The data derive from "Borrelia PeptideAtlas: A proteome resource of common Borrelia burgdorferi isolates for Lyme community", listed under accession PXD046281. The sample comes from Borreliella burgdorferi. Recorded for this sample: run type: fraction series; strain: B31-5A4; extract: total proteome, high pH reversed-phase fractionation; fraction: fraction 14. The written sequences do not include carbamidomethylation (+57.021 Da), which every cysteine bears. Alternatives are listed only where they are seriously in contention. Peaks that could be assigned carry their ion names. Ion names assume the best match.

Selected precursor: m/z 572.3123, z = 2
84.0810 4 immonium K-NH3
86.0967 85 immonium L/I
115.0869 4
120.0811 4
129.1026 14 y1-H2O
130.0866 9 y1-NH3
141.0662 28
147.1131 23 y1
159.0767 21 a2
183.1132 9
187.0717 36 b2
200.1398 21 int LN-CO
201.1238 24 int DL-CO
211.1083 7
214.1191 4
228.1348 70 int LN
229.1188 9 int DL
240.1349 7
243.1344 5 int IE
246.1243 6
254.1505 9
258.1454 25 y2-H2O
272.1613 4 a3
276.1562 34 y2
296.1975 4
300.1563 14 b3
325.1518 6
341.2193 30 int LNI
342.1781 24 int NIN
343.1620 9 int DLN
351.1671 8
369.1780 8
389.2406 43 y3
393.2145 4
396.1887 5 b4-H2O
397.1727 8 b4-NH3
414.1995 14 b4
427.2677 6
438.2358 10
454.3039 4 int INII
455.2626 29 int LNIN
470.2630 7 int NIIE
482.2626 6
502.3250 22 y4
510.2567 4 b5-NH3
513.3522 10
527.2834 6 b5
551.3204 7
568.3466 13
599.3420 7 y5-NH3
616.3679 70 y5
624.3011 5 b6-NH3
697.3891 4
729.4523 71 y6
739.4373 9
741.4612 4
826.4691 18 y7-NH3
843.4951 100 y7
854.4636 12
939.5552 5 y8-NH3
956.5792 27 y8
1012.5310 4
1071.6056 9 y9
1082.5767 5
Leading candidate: ADLNINIIEK selected as M+1 (high)
Modified residues: none | Elemental formula: C50H87N13O17 | Theoretical neutral mass: 1141.6343 Da | Neutral mass: 1142.610 Da (M+1 peak) | Order not shown by the fragments: none